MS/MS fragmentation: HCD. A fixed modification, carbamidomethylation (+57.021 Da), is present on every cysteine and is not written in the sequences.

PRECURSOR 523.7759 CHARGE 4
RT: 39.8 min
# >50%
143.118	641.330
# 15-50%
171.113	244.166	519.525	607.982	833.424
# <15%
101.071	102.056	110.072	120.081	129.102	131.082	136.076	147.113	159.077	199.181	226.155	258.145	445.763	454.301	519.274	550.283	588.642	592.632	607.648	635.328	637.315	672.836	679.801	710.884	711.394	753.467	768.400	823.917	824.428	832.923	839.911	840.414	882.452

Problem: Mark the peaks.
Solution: 131.082 -> y2^2, 753.467 -> y7, 445.763 -> y8^2, 710.884 -> y12^2, 768.400 -> y13^2, 832.923 -> y14^2, 882.452 -> y15^2, 588.642 -> y15^3, 607.648 -> y16^3, 641.330 -> y17^3, 171.113 -> b2, 823.917 -> y14-18^2, 143.118 -> a2, 244.166 -> a3, 519.274 -> p-18^4, 519.525 -> p-17^4, 159.077 -> int(TG), 226.155 -> int(KP), 258.145 -> int(KE), 102.056 -> imm. E, 110.072 -> imm. H, 607.982 -> y16^3 M+1, 833.424 -> y14^2 M+1

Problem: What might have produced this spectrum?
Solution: GITGVEDKESWHGKPLPKN
Assignment confidence: 0.99
Competing matches: nothing close